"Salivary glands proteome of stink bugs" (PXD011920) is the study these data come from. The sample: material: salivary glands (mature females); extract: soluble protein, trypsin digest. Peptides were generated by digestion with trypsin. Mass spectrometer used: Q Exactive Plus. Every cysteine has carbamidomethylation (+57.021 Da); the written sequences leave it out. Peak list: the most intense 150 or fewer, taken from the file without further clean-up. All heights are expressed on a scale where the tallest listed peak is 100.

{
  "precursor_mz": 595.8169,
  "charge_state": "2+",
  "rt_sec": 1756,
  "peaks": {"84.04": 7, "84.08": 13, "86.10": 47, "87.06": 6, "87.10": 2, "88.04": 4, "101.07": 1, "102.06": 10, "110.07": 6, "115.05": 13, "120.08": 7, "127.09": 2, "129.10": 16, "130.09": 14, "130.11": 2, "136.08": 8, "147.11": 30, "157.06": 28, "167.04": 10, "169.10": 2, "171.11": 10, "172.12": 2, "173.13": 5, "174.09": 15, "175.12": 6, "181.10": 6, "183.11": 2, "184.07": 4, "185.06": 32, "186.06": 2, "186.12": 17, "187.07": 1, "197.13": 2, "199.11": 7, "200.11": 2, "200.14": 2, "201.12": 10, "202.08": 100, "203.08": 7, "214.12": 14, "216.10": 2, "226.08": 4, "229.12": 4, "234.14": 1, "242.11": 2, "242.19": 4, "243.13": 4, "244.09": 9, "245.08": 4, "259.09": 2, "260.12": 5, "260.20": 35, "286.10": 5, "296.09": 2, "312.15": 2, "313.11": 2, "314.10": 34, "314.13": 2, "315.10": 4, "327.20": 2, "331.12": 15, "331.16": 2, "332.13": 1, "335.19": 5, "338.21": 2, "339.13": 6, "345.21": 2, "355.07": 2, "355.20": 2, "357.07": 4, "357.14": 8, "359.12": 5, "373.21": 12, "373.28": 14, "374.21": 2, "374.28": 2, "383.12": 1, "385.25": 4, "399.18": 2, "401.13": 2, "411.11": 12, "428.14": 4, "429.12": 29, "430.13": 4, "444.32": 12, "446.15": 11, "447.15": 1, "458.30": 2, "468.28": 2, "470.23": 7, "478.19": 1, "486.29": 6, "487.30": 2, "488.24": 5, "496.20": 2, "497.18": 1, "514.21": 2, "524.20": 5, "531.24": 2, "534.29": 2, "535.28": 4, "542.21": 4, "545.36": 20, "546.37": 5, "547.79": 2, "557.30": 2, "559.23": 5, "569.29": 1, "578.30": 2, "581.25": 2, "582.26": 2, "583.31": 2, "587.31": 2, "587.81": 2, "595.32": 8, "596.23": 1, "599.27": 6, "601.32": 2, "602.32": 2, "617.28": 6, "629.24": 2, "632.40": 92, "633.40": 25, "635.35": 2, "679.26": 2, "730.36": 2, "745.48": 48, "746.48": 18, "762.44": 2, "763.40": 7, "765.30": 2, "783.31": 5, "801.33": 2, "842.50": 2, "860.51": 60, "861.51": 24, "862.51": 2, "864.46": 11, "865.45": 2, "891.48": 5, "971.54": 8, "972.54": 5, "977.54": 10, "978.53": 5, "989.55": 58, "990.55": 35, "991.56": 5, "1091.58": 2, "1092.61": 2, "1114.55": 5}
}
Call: SNEDLSTAILK
Estimated confidence: very high, 99%
Alternative assignments: none found
Molecular formula: C50H87N13O20
Calculated monoisotopic mass: 1189.6190 Da
Error: +0.2 ppm
Share of listed intensity explained: 73%
Backbone bonds with an ion: 9 of 10
Precursor neutral mass: 1189.619 Da
Stretches of unproven order: S1-N2
Assignments: y_1 = 147.11 | y_2 = 260.20 | y_3 = 373.28 | y_4 = 444.32 | y_5 = 545.36 | y_6 = 632.40 | y_7 = 745.48 | y_8 = 860.51 | y_9 = 989.55 | b_2 = 202.08 | b_3 = 331.12 | b_4 = 446.15 | b_5 = 559.23 | y_1-H2O = 129.10 | y_1-NH3 = 130.09 | y_2-H2O = 242.19 | y_8-H2O = 842.50 | y_9-H2O = 971.54 | b_2-H2O = 184.07 | b_2-NH3 = 185.06 | b_3-H2O = 313.11 | b_3-NH3 = 314.10 | b_4-H2O = 428.14 | b_4-NH3 = 429.12 | b_5-NH3 = 542.21 | b_6-NH3 = 629.24 | b_8-NH3 = 801.33 | a_2 = 174.09 | a_5 = 531.24 | p-NH3++ = 587.31 | LS-CO internal = 173.13 | LS-H2O internal = 183.11 | LS internal = 201.12 | NE-CO internal = 216.10 | NE-H2O internal = 226.08 | DL internal = 229.12 | STA-H2O internal = 242.11 | NE internal = 244.09 | ED internal = 245.08 | STA internal = 260.12 | NED internal = 359.12 | LSTA internal = 373.21 | imm. E-H2O = 84.04 | imm. K-NH3 = 84.08 | imm. L/I = 86.10 | imm. N = 87.06 | imm. D = 88.04 | imm. E = 102.06 | imm. L/I isotope = 87.10 | y_1-H2O isotope = 130.11 | b_2-NH3 isotope = 186.06 | b_2 isotope = 203.08 | b_3-NH3 isotope = 315.10 | b_3 isotope = 332.13 | LSTA internal isotope = 374.21 | y_3 isotope = 374.28 | b_4-NH3 isotope = 430.13 | b_4 isotope = 447.15 | y_5 isotope = 546.37 | p-NH3++ isotope = 587.81 | y_6 isotope = 633.40 | y_7 isotope = 746.48 | y_8 isotope = 861.51 | y_8 2nd isotope = 862.51 | y_9 isotope = 990.55 | y_9 2nd isotope = 991.56